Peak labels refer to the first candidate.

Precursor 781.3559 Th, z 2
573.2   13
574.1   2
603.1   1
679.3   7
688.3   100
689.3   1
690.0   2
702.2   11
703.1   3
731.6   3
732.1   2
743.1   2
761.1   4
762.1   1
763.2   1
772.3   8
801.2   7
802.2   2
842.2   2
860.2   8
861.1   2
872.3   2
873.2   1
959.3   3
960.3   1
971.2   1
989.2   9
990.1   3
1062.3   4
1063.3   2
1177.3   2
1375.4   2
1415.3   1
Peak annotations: 688.3 -> y13²⁺, 573.2 -> y5, 702.2 -> y6, 989.2 -> b10, 772.3 -> precursor-H2O²⁺, 860.2 -> b9, 679.3 -> y13-H2O²⁺, 801.2 -> y7, 761.1 -> b8, 1062.3 -> y10, 959.3 -> y9, 731.6 -> y14²⁺, 990.1 -> b10 isotope, 703.1 -> y6 isotope, 872.3 -> y8, 574.1 -> y5 isotope, 861.1 -> b9 isotope, 842.2 -> b9-H2O, 802.2 -> y7 isotope, 1063.3 -> y10 isotope, 762.1 -> b8 isotope, 960.3 -> y9 isotope, 873.2 -> y8 isotope
Putative IDs: {"VSPTDCSAVEPEAEK": "99%"}
Modifications: none | Calculated mass: 1560.6978 Da | Precursor mass error: -0.3 ppm | Intensity explained: 93% | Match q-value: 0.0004 | Protein match: Histidine-rich glycoprotein (HRG, P04196) | Residues: 19-33 | Organism: Homo sapiens | Precursor neutral mass: 1560.697 Da | Residues whose order the peaks leave open: P3-D5, P11-K15

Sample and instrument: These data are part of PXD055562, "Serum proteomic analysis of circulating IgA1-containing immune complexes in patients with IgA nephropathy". Sampled organism(s): Homo sapiens. Digestion enzyme: trypsin. Spectrometer: LTQ Orbitrap Velos. Expect fragment mass errors of up to 0.5 m/z.